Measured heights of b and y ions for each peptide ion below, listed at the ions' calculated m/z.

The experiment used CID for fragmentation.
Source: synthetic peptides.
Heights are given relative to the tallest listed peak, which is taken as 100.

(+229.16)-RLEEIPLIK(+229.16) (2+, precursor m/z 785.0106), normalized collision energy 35
376.276	24% "y1"
386.271	6% "b1"
484.292	1% "b6^2"
489.360	11% "y2"
499.355	3% "b2"
540.834	4% "b7^2"
597.376	1% "b8^2"
602.444	2% "y3"
628.398	14% "b3"
699.497	43% "y4"
757.441	100% "b4"
812.581	19% "y5"
870.525	18% "b5"
941.623	13% "y6"
967.577	1% "b6"
1070.666	3% "y7"
1080.661	10% "b7"
1183.750	11% "y8"
1193.745	23% "b8"

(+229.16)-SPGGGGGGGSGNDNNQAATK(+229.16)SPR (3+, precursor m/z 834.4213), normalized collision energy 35
272.172	2% "y2"
317.202	13% "b1"
359.204	3% "y3"
409.258	2% "y5^2"
444.777	2% "y6^2"
471.276	1% "b3"
480.295	3% "y7^2"
528.298	2% "b4"
544.325	2% "y8^2"
585.319	2% "b5"
601.346	2% "y9^2"
642.341	3% "b6"
658.368	69% "y10^2"
699.362	8% "b7"
716.462	10% "y4"
756.384	4% "b8"
772.903	5% "y12^2"
801.413	8% "y13^2"
813.405	8% "b9"
817.509	12% "y5"
844.929	2% "y14^2"
873.440	3% "y15^2"
888.546	6% "y6"
900.437	4% "b10"
901.951	5% "y16^2"
930.461	1% "y17^2"
957.459	5% "b11"
958.972	3% "y18^2"
959.584	9% "y7"
987.483	5% "y19^2"
1015.994	5% "y20^2"
1044.504	5% "y21^2"
1071.502	8% "b12"
1087.642	3% "y8"
1093.031	100% "y22^2"
1115.546	8% "b21^2"
1164.073	15% "b22^2"
1186.529	25% "b13"
1300.572	2% "b14"
1315.728	6% "y10"
1430.755	1% "y11"

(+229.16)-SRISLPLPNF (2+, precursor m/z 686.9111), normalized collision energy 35
280.129	4% "y2"
377.182	50% "y3"
393.755	3% "b5^2"
442.282	16% "b6^2"
473.303	3% "b2"
490.266	3% "y4"
498.824	31% "b7^2"
547.350	12% "b8^2"
586.387	3% "b3"
587.319	11% "y5"
604.372	41% "b9^2"
700.403	2% "y6"
786.503	26% "b5"
787.435	7% "y7"
883.556	3% "b6"
996.640	100% "b7"
1056.620	1% "y9"

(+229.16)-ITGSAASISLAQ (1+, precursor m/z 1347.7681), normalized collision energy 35
444.302	3% "b2"
501.323	3% "b3"
588.355	11% "b4"
659.393	20% "b5"
730.430	33% "b6"
817.462	42% "b7"
930.546	43% "b8"
1005.521	1% "y11"
1017.578	52% "b9"
1130.662	36% "b10"
1201.699	100% "b11"

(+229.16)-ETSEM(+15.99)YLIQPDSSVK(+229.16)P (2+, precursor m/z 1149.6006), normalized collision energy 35
359.213	2% "b1"
460.260	2% "b2"
473.328	16% "y2"
543.803	1% "y8^2"
547.292	2% "b3"
572.397	4% "y3"
659.429	3% "y4"
676.335	14% "b4"
746.461	45% "y5"
823.370	7% "b5"
861.488	6% "y6"
958.541	100% "y7"
970.498	1% "y15^2"
986.434	13% "b6"
1086.599	40% "y8"
1092.069	83% "b15^2"
1099.518	32% "b7"
1199.683	20% "y9"
1212.602	51% "b8"
1312.767	14% "y10"
1340.661	62% "b9"
1475.831	7% "y11"
1552.740	19% "b11"
1622.866	3% "y12"
1639.772	1% "b12"
1726.804	1% "b13"
1825.873	4% "b14"
1838.941	1% "y14"
1939.988	1% "y15"

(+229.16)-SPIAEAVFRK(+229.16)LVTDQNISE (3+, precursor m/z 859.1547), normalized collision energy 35
317.202	10% "b1"
527.339	3% "b3"
590.278	17% "y5"
598.376	3% "b4"
600.851	7% "b9^2"
705.305	34% "y6"
727.419	24% "b5"
766.436	14% "y11^2"
779.479	7% "b10^2"
798.456	10% "b6"
806.353	7% "y7"
836.022	31% "b11^2"
839.970	3% "y12^2"
885.556	28% "b12^2"
897.524	7% "b7"
925.023	31% "y14^2"
936.080	7% "b13^2"
989.544	3% "y15^2"
993.593	100% "b14^2"
1057.622	10% "b15^2"
1114.644	31% "b16^2"
1130.131	52% "y18^2"
1171.186	3% "b17^2"
1200.694	10% "b9"

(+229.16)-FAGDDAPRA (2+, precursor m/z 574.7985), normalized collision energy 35
343.209	11% "y3"
377.239	6% "b1"
414.246	99% "y4"
448.276	4% "b2"
505.297	2% "b3"
529.273	39% "y5"
530.275	20% "b8^2"
620.324	49% "b4"
701.321	3% "y7"
735.351	100% "b5"
772.358	7% "y8"
806.388	16% "b6"

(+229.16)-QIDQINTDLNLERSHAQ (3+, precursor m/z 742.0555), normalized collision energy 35
218.114	3% "y2"
299.656	3% "y5^2"
355.172	4% "y3"
358.229	12% "b1"
420.720	3% "y7^2"
442.204	5% "y4"
471.313	18% "b2"
477.741	5% "y8^2"
534.283	36% "y9^2"
586.340	50% "b3"
591.797	4% "y10^2"
598.306	18% "y5"
642.321	8% "y11^2"
699.342	41% "y12^2"
714.398	65% "b4"
727.348	31% "y6"
755.884	3% "y13^2"
819.913	20% "y14^2"
827.482	65% "b5"
840.432	28% "y7"
877.427	5% "y15^2"
891.981	47% "b13^2"
933.969	7% "y16^2"
935.497	84% "b14^2"
941.525	22% "b6"
954.475	39% "y8"
1004.026	100% "b15^2"
1039.545	43% "b16^2"
1042.573	7% "b7"
1067.559	14% "y9"
1157.600	42% "b8"
1182.586	11% "y10"
1270.684	5% "b9"
1283.634	7% "y11"
1384.727	3% "b10"
1397.677	5% "y12"
1626.854	3% "b12"

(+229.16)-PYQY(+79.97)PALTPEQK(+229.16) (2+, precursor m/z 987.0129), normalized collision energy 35
376.276	14% "y1"
490.286	18% "b2"
504.334	21% "y2"
618.345	26% "b3"
633.377	4% "y3"
730.430	100% "y4"
742.373	1% "y10^2"
831.477	42% "y5"
861.375	55% "b4"
944.561	12% "y6"
958.427	4% "b5"
1015.599	3% "y7"
1029.464	9% "b6"
1112.651	65% "y8"
1142.548	35% "b7"
1243.596	9% "b8"
1355.681	8% "y9"
1469.692	14% "b10"
1597.750	8% "b11"
1646.803	2% "y11"

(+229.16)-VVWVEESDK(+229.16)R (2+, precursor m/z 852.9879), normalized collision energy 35
329.239	12% "b1"
428.307	18% "b2"
532.377	100% "y2"
614.386	13% "b3"
639.338	3% "y8^2"
688.872	4% "y9^2"
713.455	12% "b4"
734.436	10% "y4"
765.932	5% "b9^2"
842.497	11% "b5"
863.478	6% "y5"
971.540	12% "b6"
992.521	10% "y6"
1058.572	2% "b7"
1091.589	10% "y7"
1173.599	99% "b8"
1277.669	18% "y8"
1376.737	17% "y9"
1530.857	5% "b9"